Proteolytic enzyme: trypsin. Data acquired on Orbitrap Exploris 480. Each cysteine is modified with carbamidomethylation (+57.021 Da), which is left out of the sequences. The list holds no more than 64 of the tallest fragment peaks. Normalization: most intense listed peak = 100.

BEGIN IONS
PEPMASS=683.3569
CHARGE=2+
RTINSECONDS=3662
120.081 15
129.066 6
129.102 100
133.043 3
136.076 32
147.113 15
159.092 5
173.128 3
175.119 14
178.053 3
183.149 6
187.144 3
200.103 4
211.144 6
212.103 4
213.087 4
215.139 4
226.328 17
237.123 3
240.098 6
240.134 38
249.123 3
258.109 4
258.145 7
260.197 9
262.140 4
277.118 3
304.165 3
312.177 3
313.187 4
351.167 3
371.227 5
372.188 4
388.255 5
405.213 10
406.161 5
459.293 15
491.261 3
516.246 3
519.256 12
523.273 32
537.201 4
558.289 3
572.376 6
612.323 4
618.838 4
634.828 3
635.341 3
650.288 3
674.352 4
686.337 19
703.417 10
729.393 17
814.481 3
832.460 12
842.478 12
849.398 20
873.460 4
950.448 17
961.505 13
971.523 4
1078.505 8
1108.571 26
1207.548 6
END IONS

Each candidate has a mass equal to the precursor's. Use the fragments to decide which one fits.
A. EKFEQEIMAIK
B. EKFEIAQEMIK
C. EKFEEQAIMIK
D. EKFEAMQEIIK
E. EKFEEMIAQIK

E fits best. The matched b and y ions number 8 for A, 8 for B, 9 for C, 8 for D and 12 for E.

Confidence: high
What each peak is: 120.081 is immonium F | 129.102 is y1-H2O | 147.113 is y1 | 240.134 is b2-H2O | 258.145 is b2 | 260.197 is y2 | 313.187 is internal IAQ | 371.227 is y3-NH3 | 388.255 is y3 | 405.213 is b3 | 406.161 is internal FEE | 459.293 is y4 | 516.246 is b4-H2O | 537.201 is internal FEEM | 572.376 is y5 | 618.838 is y10++ | 674.352 is p-H2O++ | 703.417 is y6 | 832.460 is y7 | 961.505 is y8 | 1108.571 is y9